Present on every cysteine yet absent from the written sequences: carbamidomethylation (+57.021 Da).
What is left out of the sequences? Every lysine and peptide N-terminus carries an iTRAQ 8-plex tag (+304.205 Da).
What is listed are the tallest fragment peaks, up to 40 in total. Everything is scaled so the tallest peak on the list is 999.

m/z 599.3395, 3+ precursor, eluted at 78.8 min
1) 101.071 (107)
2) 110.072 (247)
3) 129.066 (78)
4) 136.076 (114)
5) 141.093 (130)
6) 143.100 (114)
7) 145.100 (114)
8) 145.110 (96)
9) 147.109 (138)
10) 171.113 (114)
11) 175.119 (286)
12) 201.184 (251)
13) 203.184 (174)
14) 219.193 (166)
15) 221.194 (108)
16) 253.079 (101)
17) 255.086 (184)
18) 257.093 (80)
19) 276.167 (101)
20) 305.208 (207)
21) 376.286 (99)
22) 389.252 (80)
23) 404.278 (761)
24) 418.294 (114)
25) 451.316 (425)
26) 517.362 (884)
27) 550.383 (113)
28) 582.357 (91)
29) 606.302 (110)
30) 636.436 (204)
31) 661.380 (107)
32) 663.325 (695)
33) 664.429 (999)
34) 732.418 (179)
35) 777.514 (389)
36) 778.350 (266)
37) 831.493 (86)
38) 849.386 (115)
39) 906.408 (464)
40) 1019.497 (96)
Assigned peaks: {"internal-GA-CO": 101.071, "internal-GA": 129.066, "internal-LG": 171.113, "y1": 175.119, "y2": 276.167, "a1": 376.286, "y3": 389.252, "b1": 404.278, "b2": 517.362, "y5": 606.302, "a3": 636.436, "y6": 663.325, "b3": 664.429, "b4": 777.514, "y7": 778.350, "y8": 849.386, "y9": 906.408, "y10": 1019.497}
Rank 1: VLFLLGADGGCITR - high
Monoisotopic mass: 1794.9969 Da
Precursor error: -0.1 ppm
Matched intensity: 64%
Cleavages seen: 12 of 13
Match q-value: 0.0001
Source protein: NADH-ubiquinone oxidoreductase 75 kDa subunit, mitochondrial (NDUFS1, P28331)
Position in protein: 544-557
Taxon: Homo sapiens
Measured neutral mass: 1794.997 Da

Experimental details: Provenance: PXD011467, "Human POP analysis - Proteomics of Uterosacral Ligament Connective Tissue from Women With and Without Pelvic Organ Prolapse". organism=Homo sapiens. Tissue ground in liquid nitrogen, extracted in SDS/DTT/Tris buffer at 95 °C with sonication, tryptic digestion, iTRAQ labelling, LC-MS/MS on a Q Exactive. Experimental condition: material: uterosacral ligament connective tissue. Cleaved with trypsin. The spectra were recorded on Q Exactive.